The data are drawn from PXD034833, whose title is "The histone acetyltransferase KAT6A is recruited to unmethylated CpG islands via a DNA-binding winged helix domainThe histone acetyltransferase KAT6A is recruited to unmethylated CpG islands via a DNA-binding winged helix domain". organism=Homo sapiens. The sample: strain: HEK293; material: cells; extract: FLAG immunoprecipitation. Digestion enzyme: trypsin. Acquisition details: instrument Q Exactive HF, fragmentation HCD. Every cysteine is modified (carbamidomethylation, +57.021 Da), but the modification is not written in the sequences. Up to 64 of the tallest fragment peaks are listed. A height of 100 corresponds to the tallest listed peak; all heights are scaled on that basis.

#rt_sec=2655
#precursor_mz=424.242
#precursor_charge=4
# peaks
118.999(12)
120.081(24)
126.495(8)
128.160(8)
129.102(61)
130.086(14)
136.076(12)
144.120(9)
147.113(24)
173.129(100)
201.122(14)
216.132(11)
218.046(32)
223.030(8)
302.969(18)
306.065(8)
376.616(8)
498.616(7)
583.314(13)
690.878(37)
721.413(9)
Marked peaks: 120.081: immonium F, 129.102: y_1-H2O, 130.086: y_1-NH3, 147.113: y_1, 173.129: a_2, 201.122: b_2, 216.132: int SK, 498.616: y_13+++, 583.314: y_10++, 690.878: y_12++
Best candidate: LSISKDNSKSQVFLK
Estimated confidence: 0.90
Cleavages seen: 4 of 14
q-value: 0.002
Neutral mass: 1692.939 Da
Order not fixed by the main ion series: L1-S2, S4-K5, D6-L14